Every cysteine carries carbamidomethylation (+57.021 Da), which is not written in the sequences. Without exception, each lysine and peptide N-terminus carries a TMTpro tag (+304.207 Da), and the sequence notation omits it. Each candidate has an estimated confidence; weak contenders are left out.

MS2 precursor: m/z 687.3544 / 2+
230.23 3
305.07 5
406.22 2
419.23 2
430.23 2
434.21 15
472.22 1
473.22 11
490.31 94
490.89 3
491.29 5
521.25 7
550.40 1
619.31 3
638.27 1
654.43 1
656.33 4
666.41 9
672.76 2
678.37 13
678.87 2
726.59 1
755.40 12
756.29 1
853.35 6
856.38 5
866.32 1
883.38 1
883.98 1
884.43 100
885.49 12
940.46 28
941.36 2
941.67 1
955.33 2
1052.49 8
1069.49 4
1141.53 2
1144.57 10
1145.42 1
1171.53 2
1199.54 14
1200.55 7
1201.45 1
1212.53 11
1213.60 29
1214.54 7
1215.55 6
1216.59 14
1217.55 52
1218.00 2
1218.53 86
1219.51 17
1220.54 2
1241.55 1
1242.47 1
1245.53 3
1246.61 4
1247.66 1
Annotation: y4 at 490.31; y5 at 619.31; y7 at 853.35; y8 at 940.46; b1 at 434.21; b2 at 521.25; b4 at 755.40; b5 at 884.43; b7 at 1052.49; b8 at 1199.54; y2-17 at 305.07; y4-17 at 473.22; b3-18 at 666.41; a1 at 406.22; a3 at 656.33; a5 at 856.38; a8 at 1171.53; prec-18^2 at 678.37; b4 13C at 756.29; b5 13C at 885.49; y8 13C at 941.36; b8 13C at 1200.55
Peptide call: ESYAEPAFR, 0.99
Modifications: only the fixed ones
Chemical formula: C56[13C]7H93N13[15N]2O19
Calculated mass: 1372.6948 Da
Error: -0.4 ppm
Matched intensity: 56%
Backbone bonds with an ion: 6 of 8
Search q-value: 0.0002
Precursor neutral mass: 1372.694 Da
Order taken from the database: Y3-A4, P6-A7

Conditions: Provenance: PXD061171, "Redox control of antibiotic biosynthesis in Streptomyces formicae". The material is from Streptomyces formicae. Conditions of this sample: material: whole-cell biomass; medium: SFM agar; time: 5 days growth. The sample was digested using trypsin. Fragmentation: CID; instrument: Orbitrap Eclipse. Low-resolution MS/MS; allow 0.5 m/z on fragment masses.